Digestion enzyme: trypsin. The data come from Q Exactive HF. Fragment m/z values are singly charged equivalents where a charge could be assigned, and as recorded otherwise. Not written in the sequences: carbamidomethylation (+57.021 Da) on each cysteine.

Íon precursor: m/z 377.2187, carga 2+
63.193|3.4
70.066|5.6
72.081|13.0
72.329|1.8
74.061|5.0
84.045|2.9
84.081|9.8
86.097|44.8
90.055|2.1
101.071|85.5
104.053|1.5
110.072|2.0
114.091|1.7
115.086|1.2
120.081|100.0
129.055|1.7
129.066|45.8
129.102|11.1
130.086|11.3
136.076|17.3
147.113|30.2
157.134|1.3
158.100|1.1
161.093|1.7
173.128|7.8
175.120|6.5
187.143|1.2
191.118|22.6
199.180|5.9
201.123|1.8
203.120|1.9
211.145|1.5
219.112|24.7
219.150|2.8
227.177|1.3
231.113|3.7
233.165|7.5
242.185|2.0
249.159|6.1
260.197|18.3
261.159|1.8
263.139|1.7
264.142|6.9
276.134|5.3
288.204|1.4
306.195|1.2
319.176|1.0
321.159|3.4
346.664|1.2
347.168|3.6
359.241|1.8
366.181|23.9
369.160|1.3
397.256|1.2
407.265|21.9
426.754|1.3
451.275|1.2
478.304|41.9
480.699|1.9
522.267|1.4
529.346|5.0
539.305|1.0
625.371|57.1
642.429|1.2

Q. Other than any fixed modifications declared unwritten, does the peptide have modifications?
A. No, there is none to report.

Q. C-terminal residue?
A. Residue: lysine (K).

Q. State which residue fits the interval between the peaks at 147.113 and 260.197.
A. That is a gap of 113.084, so it matches leucine or isoleucine (L/I) (residue mass 113.084).

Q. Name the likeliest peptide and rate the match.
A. GAFAFIK
Estimated confidence: 0.99

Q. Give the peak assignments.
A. y1 at 147.113, y2 at 260.197, y3 at 407.265, y4 at 478.304, y5 at 625.371, b2 at 129.066, b3 at 276.134, b4 at 347.168, y1-18 at 129.102, y1-17 at 130.086, y2-18 at 242.185, a2 at 101.071, a4 at 319.176, int(AF-28) at 191.118, int(AF) at 219.112, int(FI-28) at 233.165, int(FI) at 261.159, int(FAF) at 366.181, K-17 immonium at 84.081, L/I immonium at 86.097, F immonium at 120.081

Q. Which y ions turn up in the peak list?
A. y1, y2, y3, y4 and y5.